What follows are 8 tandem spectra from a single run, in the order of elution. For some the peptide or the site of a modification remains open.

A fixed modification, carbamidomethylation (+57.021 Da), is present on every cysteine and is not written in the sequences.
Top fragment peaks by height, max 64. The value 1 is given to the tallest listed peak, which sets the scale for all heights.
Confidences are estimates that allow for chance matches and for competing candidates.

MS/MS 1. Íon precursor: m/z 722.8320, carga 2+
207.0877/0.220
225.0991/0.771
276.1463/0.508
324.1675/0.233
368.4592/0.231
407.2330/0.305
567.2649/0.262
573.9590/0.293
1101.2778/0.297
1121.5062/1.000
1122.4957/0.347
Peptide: HSVPVDNECPYK
How sure: 0.90
Not ruled out: none found
Mods: only the fixed ones | Calculated monoisotopic mass: 1443.6453 Da | Measured neutral mass: 1443.649 Da
Ion assignments:
b2-H2O	207.0877
b2	225.0991
b3	324.1675
y3	407.2330
y4	567.2649
y9	1121.5062

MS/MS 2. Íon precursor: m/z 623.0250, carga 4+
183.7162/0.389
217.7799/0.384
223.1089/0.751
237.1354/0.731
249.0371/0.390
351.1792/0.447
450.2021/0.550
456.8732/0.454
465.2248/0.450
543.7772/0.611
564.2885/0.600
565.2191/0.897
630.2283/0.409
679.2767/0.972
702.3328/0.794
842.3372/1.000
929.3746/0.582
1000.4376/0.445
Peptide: VHNNVHISANSNDGTSYNN[Deamidated]GMDK
How sure: 0.85
Not ruled out: VHNNVHISANSNDGTSYN[Deamidated]NGMDK, 0.05
Localization is not certain.
Mods: deamidation on N19 | Calculated monoisotopic mass: 2488.0673 Da | Measured neutral mass: 2488.071 Da
Ion assignments for the first candidate:
b2	237.1354
b3	351.1792
y4	450.2021
b4	465.2248
b10++	543.7772
b5	564.2885
y5	565.2191
y6	679.2767
y7	842.3372
y8	929.3746

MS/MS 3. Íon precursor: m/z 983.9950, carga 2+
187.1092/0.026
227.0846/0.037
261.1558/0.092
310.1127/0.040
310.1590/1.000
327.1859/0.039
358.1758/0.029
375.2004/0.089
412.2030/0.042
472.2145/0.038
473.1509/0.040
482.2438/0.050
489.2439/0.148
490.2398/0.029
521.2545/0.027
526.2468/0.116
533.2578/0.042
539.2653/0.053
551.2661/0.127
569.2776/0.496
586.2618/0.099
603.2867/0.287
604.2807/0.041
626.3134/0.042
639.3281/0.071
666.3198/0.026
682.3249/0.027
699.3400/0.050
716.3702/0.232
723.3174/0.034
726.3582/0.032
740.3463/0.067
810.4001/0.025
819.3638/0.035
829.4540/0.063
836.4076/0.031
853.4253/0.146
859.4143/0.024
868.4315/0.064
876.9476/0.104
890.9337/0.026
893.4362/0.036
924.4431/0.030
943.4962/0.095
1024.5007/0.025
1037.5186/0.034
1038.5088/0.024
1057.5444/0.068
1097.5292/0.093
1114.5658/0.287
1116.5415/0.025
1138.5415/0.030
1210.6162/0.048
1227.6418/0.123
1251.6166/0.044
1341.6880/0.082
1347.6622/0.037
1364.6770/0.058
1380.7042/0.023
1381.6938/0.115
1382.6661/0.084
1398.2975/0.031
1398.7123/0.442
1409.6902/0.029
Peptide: DVK[Biotin]GNLGNNILNNNNK
How sure: 0.90
Not ruled out: none found
Mods: biotinylation on K3 | Calculated monoisotopic mass: 1965.9691 Da | Measured neutral mass: 1965.975 Da
Ion assignments:
a2	187.1092
y2	261.1558
y3-NH3	358.1758
y3	375.2004
int(K[Biotin]G)	412.2030
y4-NH3	472.2145
y4	489.2439
int(K[Biotin]GN)	526.2468
b3-H2O	551.2661
b3	569.2776
y5-NH3	586.2618
y5	603.2867
b10++	626.3134
int(K[Biotin]GNL)	639.3281
y6-NH3	699.3400
y6	716.3702
b5-NH3	723.3174
b5	740.3463
y7	829.4540
b6-NH3	836.4076
b6	853.4253
y14-NH3++	868.4315
y14++	876.9476
y8	943.4962
b8	1024.5007
y9	1057.5444
y10-NH3	1097.5292
y10	1114.5658
b9	1138.5415
y11-NH3	1210.6162
y11	1227.6418
b10	1251.6166
y12	1341.6880
b11-NH3	1347.6622
y13-NH3	1381.6938
y13	1398.7123

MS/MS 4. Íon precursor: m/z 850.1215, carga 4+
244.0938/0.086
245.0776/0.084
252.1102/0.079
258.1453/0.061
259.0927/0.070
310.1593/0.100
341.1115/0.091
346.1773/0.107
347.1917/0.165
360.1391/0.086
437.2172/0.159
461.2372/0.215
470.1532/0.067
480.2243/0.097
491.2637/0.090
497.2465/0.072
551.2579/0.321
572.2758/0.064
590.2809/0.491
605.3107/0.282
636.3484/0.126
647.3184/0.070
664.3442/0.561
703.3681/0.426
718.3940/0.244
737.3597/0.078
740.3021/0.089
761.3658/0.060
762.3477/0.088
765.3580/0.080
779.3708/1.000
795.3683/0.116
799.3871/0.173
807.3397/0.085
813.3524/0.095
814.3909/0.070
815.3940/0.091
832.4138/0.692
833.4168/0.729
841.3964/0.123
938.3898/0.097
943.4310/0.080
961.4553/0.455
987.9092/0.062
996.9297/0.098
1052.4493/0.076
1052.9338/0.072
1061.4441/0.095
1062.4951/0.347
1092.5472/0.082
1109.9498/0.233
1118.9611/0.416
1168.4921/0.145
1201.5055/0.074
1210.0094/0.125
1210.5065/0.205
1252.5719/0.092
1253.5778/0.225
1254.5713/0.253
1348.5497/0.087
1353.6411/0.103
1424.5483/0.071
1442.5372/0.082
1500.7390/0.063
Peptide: EDNEEDDNKTDHPK[Biotin]VEDVTEELENAEK
How sure: 0.30
Not ruled out: EDNEEDDNK[Biotin]TDHPKVEDVTEELENAEK, 0.05; something unlisted, 0.65
Localization is not certain.
Measured neutral mass: 3396.457 Da
Ion assignments for the first candidate:
int(NE)	244.0938
b2	245.0776
y2-H2O	258.1453
int(EE)	259.0927
b3-H2O	341.1115
y3	347.1917
y4	461.2372
b4-H2O	470.1532
y5-H2O	572.2758
y5	590.2809
y6	703.3681
y7-H2O	814.3909
y7-NH3	815.3940
y7	832.4138
y7 isotope	833.4168
b14-H2O++	938.3898
y8-H2O	943.4310
y8	961.4553
b15-H2O++	987.9092
b15++	996.9297
b16-H2O++	1052.4493
b16-NH3++	1052.9338
b16++	1061.4441
y9	1062.4951
b17-H2O++	1109.9498
b17++	1118.9611
b18++	1168.4921
b19-H2O++	1210.0094
b19-NH3++	1210.5065
b12-H2O	1424.5483
b12	1442.5372

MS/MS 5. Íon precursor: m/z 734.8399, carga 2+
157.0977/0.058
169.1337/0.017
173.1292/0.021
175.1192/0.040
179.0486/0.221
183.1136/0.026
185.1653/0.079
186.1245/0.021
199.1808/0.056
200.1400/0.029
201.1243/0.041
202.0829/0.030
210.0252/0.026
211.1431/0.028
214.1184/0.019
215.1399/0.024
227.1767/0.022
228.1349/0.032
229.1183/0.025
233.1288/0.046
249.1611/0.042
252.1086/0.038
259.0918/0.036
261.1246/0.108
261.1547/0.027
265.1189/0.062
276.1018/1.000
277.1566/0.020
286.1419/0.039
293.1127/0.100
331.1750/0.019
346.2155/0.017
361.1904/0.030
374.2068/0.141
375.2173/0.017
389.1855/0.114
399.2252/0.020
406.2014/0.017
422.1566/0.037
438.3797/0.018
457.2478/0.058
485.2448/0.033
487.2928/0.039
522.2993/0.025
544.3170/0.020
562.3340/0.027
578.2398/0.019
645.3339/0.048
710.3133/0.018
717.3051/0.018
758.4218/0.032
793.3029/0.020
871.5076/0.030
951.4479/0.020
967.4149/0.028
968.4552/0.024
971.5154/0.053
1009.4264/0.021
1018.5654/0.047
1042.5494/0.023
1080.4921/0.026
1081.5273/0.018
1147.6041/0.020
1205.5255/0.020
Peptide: GVEYEEPYILPC
How sure: 0.99
Not ruled out: none found
Mods: only the fixed ones | Calculated monoisotopic mass: 1467.6592 Da | Measured neutral mass: 1467.665 Da
Ion assignments:
b2	157.0977
y1	179.0486
int(IL-CO)	199.1808
int(VE-CO)	201.1243
int(LP)	211.1431
int(IL)	227.1767
int(VE)	229.1183
int(PY-CO)	233.1288
int(YI-CO)	249.1611
int(EE)	259.0918
int(PY)	261.1246
int(EY-CO)	265.1189
y2	276.1018
int(YI)	277.1566
b3	286.1419
int(EY)	293.1127
int(PYI)	374.2068
y3	389.1855
int(EYE)	422.1566
int(PYIL)	487.2928
b5	578.2398
b8	967.4149
b9	1080.4921

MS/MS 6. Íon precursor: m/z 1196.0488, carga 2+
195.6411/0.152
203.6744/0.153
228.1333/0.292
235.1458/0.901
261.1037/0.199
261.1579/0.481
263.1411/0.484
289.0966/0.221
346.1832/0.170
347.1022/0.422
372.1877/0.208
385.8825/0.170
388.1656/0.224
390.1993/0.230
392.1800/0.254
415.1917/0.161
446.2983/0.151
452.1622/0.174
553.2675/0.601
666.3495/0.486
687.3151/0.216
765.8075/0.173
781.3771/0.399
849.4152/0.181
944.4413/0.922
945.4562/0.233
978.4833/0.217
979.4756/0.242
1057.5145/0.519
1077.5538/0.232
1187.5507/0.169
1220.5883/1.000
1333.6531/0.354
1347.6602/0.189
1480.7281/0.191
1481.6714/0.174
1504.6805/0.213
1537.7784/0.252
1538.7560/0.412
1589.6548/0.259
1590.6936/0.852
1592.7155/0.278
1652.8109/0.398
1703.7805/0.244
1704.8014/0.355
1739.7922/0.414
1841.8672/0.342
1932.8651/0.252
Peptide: YVAGCTSN[Deamidated]GFIYLYDLYENK
How sure: 0.90
Not ruled out: none found
Mods: deamidation on N8 | Calculated monoisotopic mass: 2390.0777 Da | Measured neutral mass: 2390.083 Da
Ion assignments:
int(VAG)	228.1333
a2	235.1458
y2	261.1579
b2	263.1411
int(AGC)	289.0966
y3-H2O	372.1877
int(VAGC)	388.1656
y3	390.1993
y4	553.2675
y5	666.3495
y6	781.3771
y7	944.4413
y8	1057.5145
precursor-NH3++	1187.5507
y9	1220.5883
y10	1333.6531
y11	1480.7281
y12	1537.7784
b14-H2O	1592.7155
y13	1652.8109
y14	1739.7922

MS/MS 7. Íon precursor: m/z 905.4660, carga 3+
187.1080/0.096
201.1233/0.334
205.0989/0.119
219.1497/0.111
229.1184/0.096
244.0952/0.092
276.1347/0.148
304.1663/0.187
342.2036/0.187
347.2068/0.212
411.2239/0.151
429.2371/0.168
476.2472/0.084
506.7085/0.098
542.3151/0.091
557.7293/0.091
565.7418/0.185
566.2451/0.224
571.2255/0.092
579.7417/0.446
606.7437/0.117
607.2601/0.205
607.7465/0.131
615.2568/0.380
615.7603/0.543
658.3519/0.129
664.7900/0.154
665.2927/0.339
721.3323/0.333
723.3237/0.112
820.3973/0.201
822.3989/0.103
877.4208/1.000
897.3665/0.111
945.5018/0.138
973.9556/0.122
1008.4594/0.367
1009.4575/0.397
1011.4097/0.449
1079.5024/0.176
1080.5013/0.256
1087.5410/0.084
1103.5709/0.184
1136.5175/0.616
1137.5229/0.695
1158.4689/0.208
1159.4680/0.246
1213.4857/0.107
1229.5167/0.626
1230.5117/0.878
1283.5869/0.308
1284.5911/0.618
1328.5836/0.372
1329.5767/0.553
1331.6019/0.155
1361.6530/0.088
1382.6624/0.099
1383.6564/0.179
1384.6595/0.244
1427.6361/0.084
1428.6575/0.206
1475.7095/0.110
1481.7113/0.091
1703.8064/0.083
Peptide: SILDLLINEDLNEESASSISVHSTK
How sure: 0.90
Not ruled out: none found
Mods: none | Calculated monoisotopic mass: 2713.3658 Da | Measured neutral mass: 2713.376 Da
Ion assignments:
b2	201.1233
b4-H2O	411.2239
b4	429.2371
b5	542.3151
y6	658.3519
y9	945.5018
y18++	973.9556
y11	1103.5709
y13	1361.6530
y14	1475.7095
y16	1703.8064

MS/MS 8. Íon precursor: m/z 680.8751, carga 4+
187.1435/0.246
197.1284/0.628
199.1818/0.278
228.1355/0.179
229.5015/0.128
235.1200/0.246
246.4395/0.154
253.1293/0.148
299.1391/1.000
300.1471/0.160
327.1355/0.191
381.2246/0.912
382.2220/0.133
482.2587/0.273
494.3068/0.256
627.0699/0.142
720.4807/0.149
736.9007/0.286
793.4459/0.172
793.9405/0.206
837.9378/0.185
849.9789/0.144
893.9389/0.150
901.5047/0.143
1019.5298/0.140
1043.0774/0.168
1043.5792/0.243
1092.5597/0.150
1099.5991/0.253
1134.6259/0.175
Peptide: YYPVIN[Deamidated]GITLLGDHSQIDLLLPHK
How sure: 0.90
Not ruled out: none found
Mods: deamidation on N6 | Calculated monoisotopic mass: 2719.4585 Da | Measured neutral mass: 2719.471 Da
Ion assignments:
int(PV)	197.1284
int(PH)	235.1200
a2	299.1391
b2	327.1355
y3	381.2246
y4	494.3068
y6	720.4807
y13++	736.9007
y14++	793.4459
y14++ isotope	793.9405
y15++	849.9789
y19++	1043.0774
y19++ isotope	1043.5792
y20++	1099.5991

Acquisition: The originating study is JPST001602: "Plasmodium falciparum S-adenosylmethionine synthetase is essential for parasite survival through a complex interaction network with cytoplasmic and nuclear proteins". Sample conditions: organism: Plasmodium falciparum; strain: NF54; extract: streptavidin pull-down of biotinylated proteins; method: nanoLC-MS/MS Orbitrap Exploris 480 DDA positive mode. The sample was digested using trypsin. Note that fragmentation was by HCD.